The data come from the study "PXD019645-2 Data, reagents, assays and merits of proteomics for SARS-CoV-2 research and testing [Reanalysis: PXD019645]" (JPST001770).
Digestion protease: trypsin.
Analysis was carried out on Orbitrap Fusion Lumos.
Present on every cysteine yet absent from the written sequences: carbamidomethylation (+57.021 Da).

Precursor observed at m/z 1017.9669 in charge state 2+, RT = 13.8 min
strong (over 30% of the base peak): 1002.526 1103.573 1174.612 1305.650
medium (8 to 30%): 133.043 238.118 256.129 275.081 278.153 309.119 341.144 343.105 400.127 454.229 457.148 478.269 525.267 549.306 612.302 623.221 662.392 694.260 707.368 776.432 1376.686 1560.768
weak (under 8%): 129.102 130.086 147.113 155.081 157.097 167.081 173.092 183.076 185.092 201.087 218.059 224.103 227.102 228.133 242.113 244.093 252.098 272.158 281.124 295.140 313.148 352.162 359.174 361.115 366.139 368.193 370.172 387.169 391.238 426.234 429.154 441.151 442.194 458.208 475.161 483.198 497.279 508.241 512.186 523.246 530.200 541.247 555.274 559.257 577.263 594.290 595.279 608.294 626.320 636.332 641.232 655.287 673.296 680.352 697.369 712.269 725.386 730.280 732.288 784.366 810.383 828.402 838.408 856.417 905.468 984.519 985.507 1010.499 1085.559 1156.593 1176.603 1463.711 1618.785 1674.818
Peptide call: EACGGPSAMATPENLASLMK (confidence 0.99)
Elemental formula: C83H139N23O30S3; Cleavages seen: 17 of 19; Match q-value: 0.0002; Precursor neutral mass: 2033.919 Da; Residues whose order the peaks leave open: E1-A2
Peak assignments: 129.102 is y1-18; 130.086 is y1-17; 133.043 is imm C(cam); 147.113 is y1; 155.081 is internal-GP; 157.097 is internal-PS-28; 167.081 is internal-PS-18; 173.092 is a2; 183.076 is b2-18; 185.092 is internal-PS; 201.087 is b2; 218.059 is internal-CG; 224.103 is internal-GPS-18; 227.102 is internal-PE; 228.133 is internal-NL; 238.118 is internal-PSA-18; 242.113 is internal-GPS; 244.093 is internal-EN; 256.129 is internal-PSA; 272.158 is internal-LAS; 275.081 is internal-CGG; 278.153 is y2; 313.148 is internal-GPSA; 341.144 is internal-PEN; 343.105 is b3-18; 361.115 is b3; 387.169 is internal-PSAM; 391.238 is y3; 400.127 is b4-18; 442.194 is internal-TPEN; 454.229 is internal-PENL; 457.148 is b5-18; 458.208 is internal-PSAMA; 475.161 is b5; 478.269 is y4; 525.267 is internal-PENLA; 549.306 is y5; 559.257 is internal-PSAMAT; 612.302 is internal-PENLAS; 641.232 is b7-18; 662.392 is y6; 712.269 is b8-18; 730.280 is b8; 776.432 is y7; 905.468 is y8; 984.519 is y9-18; 985.507 is y9-17; 1002.526 is y9; 1085.559 is y10-18; 1103.573 is y10; 1156.593 is y11-18; 1174.612 is y11; 1305.650 is y12; 1376.686 is y13; 1463.711 is y14; 1560.768 is y15; 1674.818 is y17